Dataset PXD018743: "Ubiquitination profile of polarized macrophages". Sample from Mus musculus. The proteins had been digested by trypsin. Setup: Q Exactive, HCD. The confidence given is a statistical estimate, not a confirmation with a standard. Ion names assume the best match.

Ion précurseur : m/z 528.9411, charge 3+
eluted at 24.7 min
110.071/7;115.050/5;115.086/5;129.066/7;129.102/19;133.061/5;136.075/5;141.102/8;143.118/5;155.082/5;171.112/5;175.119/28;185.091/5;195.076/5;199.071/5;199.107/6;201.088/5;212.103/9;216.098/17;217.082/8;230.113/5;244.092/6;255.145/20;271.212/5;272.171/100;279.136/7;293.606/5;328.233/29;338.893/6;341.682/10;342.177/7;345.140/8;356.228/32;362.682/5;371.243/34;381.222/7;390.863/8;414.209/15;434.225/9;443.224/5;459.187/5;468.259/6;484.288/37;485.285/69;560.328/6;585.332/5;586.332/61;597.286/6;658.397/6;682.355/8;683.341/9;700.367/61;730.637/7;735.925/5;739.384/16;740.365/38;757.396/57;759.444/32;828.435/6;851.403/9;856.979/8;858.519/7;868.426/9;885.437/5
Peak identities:
175.119: y1
272.171: y2
371.243: y3
485.285: y4
586.332: y5
757.396: y7
356.228: b2
484.288: b3
585.332: b4
700.367: b5
828.435: b6
885.437: b7
443.224: b7(2+)
255.145: y2-NH3
468.259: y4-NH3
739.384: y7-H2O
740.365: y7-NH3
682.355: b5-H2O
683.341: b5-NH3
341.682: b5-H2O(2+)
342.177: b5-NH3(2+)
868.426: b7-NH3
434.225: b7-H2O(2+)
328.233: a2
199.071: internal-TD-H2O
212.103: internal-QT-H2O
216.098: internal-NT
217.082: internal-TD
230.113: internal-QT
244.092: internal-DQ
345.140: internal-QTD
Putative peptide: K(gg)IQTDQGNTNVPR (firm, 99%)
Elemental formula: C64H109N23O24
Precursor error: -0.1 ppm
Explained intensity: 75%
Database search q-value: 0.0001
Measured neutral mass: 1583.801 Da